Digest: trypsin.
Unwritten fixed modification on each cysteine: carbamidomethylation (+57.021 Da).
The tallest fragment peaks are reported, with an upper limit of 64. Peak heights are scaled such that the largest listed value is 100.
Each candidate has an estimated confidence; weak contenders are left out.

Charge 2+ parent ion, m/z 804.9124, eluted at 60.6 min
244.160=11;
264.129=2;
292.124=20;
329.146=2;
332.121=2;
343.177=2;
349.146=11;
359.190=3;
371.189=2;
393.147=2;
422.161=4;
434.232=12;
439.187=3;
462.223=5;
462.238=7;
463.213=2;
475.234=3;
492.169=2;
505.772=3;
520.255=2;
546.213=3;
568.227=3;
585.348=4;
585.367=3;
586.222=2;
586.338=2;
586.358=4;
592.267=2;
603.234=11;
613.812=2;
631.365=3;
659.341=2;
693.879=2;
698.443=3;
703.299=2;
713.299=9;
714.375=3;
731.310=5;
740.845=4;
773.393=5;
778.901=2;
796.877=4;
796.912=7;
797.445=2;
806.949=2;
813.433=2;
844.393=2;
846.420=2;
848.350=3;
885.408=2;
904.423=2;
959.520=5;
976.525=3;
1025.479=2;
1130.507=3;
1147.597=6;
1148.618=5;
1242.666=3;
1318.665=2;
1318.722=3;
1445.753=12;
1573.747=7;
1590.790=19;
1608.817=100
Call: YQGLGNDYLILDPK, very strong
Mods: none
Share of listed intensity explained: 53%
Bonds covered: 9 of 13
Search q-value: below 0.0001
Residues whose order the peaks leave open: G5-N6, D7-Y8, P13-K14
Marked peaks: 244.160 = y2; 359.190 = y3; 585.367 = y5; 698.443 = y6; 976.525 = y8; 1147.597 = y10; 659.341 = y12(2+); 1445.753 = y13; 292.124 = b2; 349.146 = b3; 462.238 = b4; 959.520 = y8-NH3; 1242.666 = y11-H2O; 714.375 = y13-H2O(2+); 332.121 = b3-NH3; 731.310 = b7-NH3; 264.129 = a2; 1608.817 = prec